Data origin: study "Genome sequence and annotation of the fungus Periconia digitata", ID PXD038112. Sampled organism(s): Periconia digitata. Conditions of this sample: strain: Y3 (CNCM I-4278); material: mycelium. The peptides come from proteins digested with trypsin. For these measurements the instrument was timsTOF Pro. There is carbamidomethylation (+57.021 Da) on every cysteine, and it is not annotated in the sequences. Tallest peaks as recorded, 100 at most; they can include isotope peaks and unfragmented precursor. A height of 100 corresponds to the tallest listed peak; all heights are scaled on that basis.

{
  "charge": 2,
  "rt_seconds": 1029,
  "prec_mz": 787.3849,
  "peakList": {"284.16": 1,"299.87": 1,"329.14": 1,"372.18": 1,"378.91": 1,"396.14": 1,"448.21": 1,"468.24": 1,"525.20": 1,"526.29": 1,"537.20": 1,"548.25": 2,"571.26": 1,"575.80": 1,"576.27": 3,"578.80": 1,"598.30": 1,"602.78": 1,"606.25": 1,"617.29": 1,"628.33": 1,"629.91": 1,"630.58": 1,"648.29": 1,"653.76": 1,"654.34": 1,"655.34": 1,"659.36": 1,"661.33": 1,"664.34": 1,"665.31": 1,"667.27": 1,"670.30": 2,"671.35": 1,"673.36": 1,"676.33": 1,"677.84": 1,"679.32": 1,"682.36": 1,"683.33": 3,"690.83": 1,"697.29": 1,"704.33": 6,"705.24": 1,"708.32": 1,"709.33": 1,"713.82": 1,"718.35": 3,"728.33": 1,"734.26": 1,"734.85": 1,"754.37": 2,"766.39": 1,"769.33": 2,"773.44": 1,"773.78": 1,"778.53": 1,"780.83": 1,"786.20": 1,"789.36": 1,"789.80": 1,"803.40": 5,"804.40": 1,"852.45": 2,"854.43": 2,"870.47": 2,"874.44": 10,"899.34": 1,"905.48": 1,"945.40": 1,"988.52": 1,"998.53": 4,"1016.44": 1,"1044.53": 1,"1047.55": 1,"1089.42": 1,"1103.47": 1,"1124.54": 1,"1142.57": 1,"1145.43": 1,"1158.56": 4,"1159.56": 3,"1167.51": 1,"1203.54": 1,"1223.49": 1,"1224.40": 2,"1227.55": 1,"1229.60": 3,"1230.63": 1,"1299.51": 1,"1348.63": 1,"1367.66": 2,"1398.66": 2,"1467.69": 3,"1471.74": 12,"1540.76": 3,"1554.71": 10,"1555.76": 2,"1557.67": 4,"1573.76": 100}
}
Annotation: y4 448.21, y6 +GA 576.27, y7 +Q 704.33, y8 +V 803.40, y9 +A 874.44, y11 +GL 1044.53, y12 +N 1158.56, y13 +A 1229.60, b10 870.47, b11 +Q 998.53, b8-18 682.36, b8-17 683.33, b9-17 754.37, b10-18 852.45, y8 iso1 804.40, y12 iso1 1159.56
Rank 1: TGSVANGLAVQGAASDR
Certainty: high
Calculated monoisotopic mass: 1572.7856 Da | Cleavages seen: 8 of 16 | Protein's organism: Periconia digitata | Peptide ends: one end was not made by the enzyme | Order not shown by the fragments: T1-V4, G7-L8, G12-A13, A14-R17